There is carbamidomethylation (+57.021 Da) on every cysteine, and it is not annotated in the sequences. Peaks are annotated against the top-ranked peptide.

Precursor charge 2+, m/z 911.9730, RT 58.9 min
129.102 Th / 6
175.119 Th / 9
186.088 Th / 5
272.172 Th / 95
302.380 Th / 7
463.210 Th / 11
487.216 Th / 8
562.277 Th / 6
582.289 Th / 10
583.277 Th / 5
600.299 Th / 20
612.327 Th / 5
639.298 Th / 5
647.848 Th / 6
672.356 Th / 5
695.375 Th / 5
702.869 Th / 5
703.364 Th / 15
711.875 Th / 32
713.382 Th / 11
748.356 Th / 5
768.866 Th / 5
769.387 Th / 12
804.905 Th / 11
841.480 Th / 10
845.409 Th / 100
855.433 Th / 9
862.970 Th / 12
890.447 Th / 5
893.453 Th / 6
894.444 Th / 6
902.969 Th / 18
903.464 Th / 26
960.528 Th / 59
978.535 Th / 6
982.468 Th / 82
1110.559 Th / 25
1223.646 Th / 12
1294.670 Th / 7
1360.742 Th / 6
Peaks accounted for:
* 175.119 = y1
* 463.210 = y3
* 562.277 = y4
* 748.356 = y5
* 845.409 = y6
* 982.468 = y7
* 1110.559 = y8
* 1223.646 = y9
* 612.327 = y9++
* 647.848 = y10++
* 711.875 = y11++
* 769.387 = y12++
* 804.905 = y13++
* 855.433 = y14++
* 600.299 = b6
* 713.382 = b7
* 841.480 = b8
* 978.535 = b9
* 1360.742 = b12
* 703.364 = y11-NH3++
* 582.289 = b6-H2O
* 583.277 = b6-NH3
* 695.375 = b7-H2O
* 960.528 = b9-H2O
* 672.356 = b12-NH3++
* 902.969 = precursor-H2O++
* 903.464 = precursor-NH3++
Likeliest peptide: ITADQALKHPWVCQR
Estimated probability: 99%
Mods: only the fixed ones | Molecular formula: C80H127N25O22S | Theoretical neutral mass: 1821.9308 Da | Precursor mass error: +0.3 ppm | Matched intensity: 75% | Protein match: Calcium/calmodulin-dependent protein kinase type II subunit gamma (CAMK2G, Q13555) | Neutral mass: 1821.931 Da | Residues whose order the peaks leave open: C13-Q14

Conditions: Organism(s): Homo sapiens. Sample details: material: cultured breast cancer cells. Protease: trypsin. For these spectra the fragmentation method was HCD.